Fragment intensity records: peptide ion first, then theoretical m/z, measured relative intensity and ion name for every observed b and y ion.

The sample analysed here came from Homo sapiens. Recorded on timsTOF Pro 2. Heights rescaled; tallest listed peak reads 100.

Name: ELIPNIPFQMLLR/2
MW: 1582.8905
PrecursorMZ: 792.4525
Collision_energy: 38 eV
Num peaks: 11
243.134 56 b2
356.218 36 b3
453.271 60 b4
532.328 57 y4
680.398 24 b6
777.451 34 b7
807.455 46 y6
904.507 100 y7
1017.591 29 y8
1131.634 69 y9
1228.687 67 y10

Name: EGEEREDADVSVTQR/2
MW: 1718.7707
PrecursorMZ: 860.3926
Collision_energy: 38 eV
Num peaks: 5
689.394 63 y6
845.327 100 b7
875.458 58 y8
1031.391 58 b9
1217.492 24 b11

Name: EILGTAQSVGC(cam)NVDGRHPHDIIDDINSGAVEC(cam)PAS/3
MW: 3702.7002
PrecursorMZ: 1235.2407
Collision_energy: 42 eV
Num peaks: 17
356.218 54 b3
434.170 58 y4
563.213 48 y5
585.324 60 b6
662.281 100 y6
800.415 71 b8
877.372 50 y9
991.415 45 y10
1072.500 80 b20++
1104.499 19 y11
1185.585 50 b22++
1230.578 90 b12
1237.572 38 y23++
1300.612 41 b24++
1329.647 37 b13
1457.691 55 b27++
1635.776 58 b31++

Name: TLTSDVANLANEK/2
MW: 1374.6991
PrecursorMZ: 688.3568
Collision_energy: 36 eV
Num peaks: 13
215.139 32 b2
390.198 16 y3
461.235 67 y4
518.246 39 b5
574.320 29 y5
617.314 30 b6
688.351 36 b7
688.362 45 y6
759.400 100 y7
858.468 70 y8
973.495 28 y9
1060.527 18 y10
1161.575 20 y11

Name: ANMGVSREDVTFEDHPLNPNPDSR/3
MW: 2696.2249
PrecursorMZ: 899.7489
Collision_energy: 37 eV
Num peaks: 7
262.151 87 y2
505.257 50 y9++
685.326 59 y6
776.341 70 b14++
799.369 72 y7
1009.506 41 y9
1218.548 100 b22++

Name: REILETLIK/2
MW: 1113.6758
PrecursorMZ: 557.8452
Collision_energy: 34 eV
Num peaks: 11
260.197 30 y2
399.235 47 b3
474.329 39 y4
512.319 29 b4
603.371 23 y5
641.362 100 b5
742.409 52 b6
829.539 20 y7
855.493 16 b7
958.582 42 y8
968.578 37 b8

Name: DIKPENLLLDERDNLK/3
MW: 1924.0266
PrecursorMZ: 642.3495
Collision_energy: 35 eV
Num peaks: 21
323.188 100 y5++
454.266 49 b4
501.764 53 y8++
558.306 63 y9++
583.309 30 b5
645.368 48 y5
697.352 15 b6
736.391 22 y12++
774.410 48 y6
776.404 16 b13++
784.918 63 y13++
810.436 34 b7
833.426 73 b14++
848.965 45 y14++
889.437 18 y7
889.968 57 b15++
923.520 36 b8
1002.521 34 y8
1115.605 28 y9
1228.690 19 y10
1568.828 44 y13

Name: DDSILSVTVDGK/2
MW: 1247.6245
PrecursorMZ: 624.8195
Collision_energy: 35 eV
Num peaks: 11
231.061 51 b2
318.093 76 b3
319.161 57 y3
418.230 62 y4
519.277 74 y5
618.346 55 y6
705.378 100 y7
730.362 49 b7
818.462 67 y8
931.546 33 y9
1018.578 45 y10

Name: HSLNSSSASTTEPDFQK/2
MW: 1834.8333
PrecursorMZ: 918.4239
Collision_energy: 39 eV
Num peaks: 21
225.098 55 b2
275.171 100 y2
338.182 94 b3
422.240 60 y3
452.225 80 b4
537.267 64 y4
626.289 72 b6
634.320 100 y5
713.321 52 b7
763.362 78 y6
784.358 65 b8
864.410 49 y7
965.457 22 y8
972.438 66 b10
1052.490 34 y9
1073.486 38 b11
1123.527 83 y10
1202.528 79 b12
1297.591 43 y12
1384.623 97 y13
1414.608 78 b14

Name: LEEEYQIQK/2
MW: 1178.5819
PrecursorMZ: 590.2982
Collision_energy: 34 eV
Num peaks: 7
372.177 96 b3
388.255 98 y3
664.282 42 b5
679.377 100 y5
808.420 47 y6
937.463 57 y7
1066.505 35 y8